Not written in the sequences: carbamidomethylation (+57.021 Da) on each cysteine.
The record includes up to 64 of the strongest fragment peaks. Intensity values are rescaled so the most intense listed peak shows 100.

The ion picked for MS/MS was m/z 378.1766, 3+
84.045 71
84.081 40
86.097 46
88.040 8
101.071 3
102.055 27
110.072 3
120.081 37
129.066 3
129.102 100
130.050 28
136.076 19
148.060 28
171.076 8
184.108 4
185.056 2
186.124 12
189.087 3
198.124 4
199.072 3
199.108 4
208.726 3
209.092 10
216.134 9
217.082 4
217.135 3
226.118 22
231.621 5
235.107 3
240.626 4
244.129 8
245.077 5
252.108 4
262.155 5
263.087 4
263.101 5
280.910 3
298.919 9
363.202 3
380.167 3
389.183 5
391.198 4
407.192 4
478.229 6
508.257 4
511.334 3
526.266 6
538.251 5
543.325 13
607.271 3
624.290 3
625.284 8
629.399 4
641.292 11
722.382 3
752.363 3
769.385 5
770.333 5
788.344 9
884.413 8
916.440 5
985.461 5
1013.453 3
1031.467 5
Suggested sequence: TDKYSKFDE
How sure: 99%
Modifications: none
Chemical formula: C50H73N11O19
Theoretical neutral mass: 1131.5084 Da
Mass error: -0.4 ppm
Matched intensity: 50%
Backbone bonds with an ion: 7 of 8
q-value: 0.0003
Protein: Cysteine--tRNA ligase, cytoplasmic (CARS1, P49589)
Location: 695-703
Order taken from the database: K6-F7
Explained peaks: 84.05 (immonium E-H2O), 84.08 (immonium K-NH3), 88.04 (immonium D), 102.06 (immonium E), 120.08 (immonium F), 130.05 (y1-H2O), 136.08 (immonium Y), 148.06 (y1), 189.09 (a2), 199.07 (b2-H2O), 217.08 (b2), 245.08 (y2-H2O), 263.09 (y2), 363.20 (int. SKF), 391.20 (int. KFD), 407.19 (int. DKY), 478.23 (int. SKFD), 526.27 (int. YSKF), 538.25 (y4), 607.27 (y5-H2O), 625.28 (y5), 770.33 (y6-H2O), 788.34 (y6), 916.44 (y7), 985.46 (b8), 1013.45 (y8-H2O), 1031.47 (y8)

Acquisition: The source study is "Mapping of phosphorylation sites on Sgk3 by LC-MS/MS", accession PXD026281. The material is from Homo sapiens. Sample conditions: strain: HEK 293T cells (expression host); material: purified recombinant Sgk3 protein; extract: GluC digest. The digesting enzyme was Glu-C. Mass spectrometer used: Q Exactive. Processing: isotope clusters collapsed and converted to charge 1; other peaks left as measured.